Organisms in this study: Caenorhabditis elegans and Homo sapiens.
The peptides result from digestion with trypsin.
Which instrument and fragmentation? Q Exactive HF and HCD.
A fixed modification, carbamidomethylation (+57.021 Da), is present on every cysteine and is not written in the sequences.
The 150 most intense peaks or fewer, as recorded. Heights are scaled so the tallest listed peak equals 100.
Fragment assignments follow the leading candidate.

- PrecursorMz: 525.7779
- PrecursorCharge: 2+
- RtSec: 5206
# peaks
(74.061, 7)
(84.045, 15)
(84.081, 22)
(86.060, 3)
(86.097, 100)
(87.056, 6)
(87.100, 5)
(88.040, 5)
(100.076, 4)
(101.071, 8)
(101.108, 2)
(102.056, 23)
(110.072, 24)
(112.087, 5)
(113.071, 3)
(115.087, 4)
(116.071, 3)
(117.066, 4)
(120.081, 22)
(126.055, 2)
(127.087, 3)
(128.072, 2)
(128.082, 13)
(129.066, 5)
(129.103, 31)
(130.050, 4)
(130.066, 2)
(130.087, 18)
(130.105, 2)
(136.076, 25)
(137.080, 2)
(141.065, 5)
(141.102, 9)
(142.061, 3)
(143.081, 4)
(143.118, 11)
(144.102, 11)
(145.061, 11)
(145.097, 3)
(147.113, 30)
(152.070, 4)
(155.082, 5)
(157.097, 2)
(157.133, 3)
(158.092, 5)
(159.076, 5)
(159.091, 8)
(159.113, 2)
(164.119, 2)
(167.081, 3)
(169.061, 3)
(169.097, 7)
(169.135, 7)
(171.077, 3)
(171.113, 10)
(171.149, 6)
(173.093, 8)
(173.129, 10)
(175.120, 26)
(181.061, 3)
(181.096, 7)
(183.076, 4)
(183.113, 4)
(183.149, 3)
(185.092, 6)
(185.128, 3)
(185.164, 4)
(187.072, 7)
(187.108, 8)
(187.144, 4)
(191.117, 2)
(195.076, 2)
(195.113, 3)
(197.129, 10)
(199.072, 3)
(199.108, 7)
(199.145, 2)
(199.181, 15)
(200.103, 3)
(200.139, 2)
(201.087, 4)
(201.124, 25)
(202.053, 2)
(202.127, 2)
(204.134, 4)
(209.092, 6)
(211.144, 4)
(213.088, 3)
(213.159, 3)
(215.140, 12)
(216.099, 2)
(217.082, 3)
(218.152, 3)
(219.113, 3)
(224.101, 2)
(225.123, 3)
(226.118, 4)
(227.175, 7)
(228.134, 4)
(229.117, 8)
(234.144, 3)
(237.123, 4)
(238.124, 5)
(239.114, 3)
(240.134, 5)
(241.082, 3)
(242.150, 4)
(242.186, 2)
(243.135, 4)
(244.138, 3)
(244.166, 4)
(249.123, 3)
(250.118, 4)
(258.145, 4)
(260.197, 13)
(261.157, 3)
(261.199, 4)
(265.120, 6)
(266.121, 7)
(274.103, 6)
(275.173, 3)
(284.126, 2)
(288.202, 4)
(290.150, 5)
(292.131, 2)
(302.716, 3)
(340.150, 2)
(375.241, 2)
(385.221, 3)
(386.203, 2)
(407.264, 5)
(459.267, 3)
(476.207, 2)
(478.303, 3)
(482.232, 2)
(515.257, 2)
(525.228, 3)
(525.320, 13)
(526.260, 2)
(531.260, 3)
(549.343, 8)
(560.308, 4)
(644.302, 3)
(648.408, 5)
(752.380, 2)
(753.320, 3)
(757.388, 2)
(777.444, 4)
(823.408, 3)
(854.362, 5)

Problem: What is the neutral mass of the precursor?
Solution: Mass (neutral) 1049.541 Da, computed as (m/z − 1.00728) × 2.

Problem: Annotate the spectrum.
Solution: y(1)+ = 147.113, y(2)+ = 260.197, y(3)+ = 407.264, y(4)+ = 478.303, y(5)+ = 549.343, y(5)++ = 275.173, y(6)+ = 648.408, y(7)+ = 777.444, b(2)+ = 145.061, b(3)+ = 274.103, y(1)-H2O+ = 129.103, y(1)-NH3+ = 130.087, y(2)-H2O+ = 242.186, a(2)+ = 117.066, internal VAA = 242.150, internal AAF = 290.150, imm(E-H2O) = 84.045, imm(K-NH3) = 84.081, imm(L/I) = 86.097, imm(K) = 101.108, imm(E) = 102.056, imm(F) = 120.081, imm(L/I) M+1 = 87.100, y(2)+ M+1 = 261.199

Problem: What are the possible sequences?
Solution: SGEEVAAFIK (confident, 99%)

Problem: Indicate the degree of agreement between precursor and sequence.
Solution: From the calculated m/z, 525.7769, an error of +1.8 ppm follows.